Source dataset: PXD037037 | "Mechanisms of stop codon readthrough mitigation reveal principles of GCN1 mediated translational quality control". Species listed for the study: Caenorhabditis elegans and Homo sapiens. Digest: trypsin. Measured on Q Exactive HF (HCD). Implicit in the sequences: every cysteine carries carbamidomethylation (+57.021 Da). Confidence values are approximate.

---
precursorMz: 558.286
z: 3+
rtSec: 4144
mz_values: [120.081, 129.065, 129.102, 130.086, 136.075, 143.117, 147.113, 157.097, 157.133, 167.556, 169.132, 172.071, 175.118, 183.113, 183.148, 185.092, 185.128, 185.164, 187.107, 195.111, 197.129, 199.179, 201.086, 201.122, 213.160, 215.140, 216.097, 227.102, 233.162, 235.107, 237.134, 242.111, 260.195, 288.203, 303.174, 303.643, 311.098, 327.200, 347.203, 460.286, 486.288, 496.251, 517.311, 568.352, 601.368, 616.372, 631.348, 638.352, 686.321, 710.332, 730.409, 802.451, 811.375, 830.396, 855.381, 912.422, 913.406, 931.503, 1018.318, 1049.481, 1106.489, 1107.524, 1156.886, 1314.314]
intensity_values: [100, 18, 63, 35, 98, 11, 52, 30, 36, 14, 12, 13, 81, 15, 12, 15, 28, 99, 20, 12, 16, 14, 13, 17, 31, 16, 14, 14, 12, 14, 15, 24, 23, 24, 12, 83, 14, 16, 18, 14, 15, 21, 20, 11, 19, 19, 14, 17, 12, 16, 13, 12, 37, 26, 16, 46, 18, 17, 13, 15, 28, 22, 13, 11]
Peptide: VLPSGIGHTTN(deam)CFLR
Probability: 95%
Modified residues: deamidation on N11
Chemical formula: C73H117N21O22S
Theoretical neutral mass: 1671.8403 Da
Share of listed intensity explained: 29%
Backbone bonds with an ion: 7 of 14
Protein match: Mitofusin-2 (MFN2, O95140)
Position in protein: 121-135
Residues whose order the peaks leave open: V1-L2, P3-G7, N11-F13
Annotation: Imm-F = 120.081 | y1 = 175.118 | a2 = 185.164 | b2 = 213.160 | int(PSG) = 242.111 | y2 = 288.203 | y5 = 710.332 | y6 = 811.375 | y7 = 912.422 | y8 = 1049.481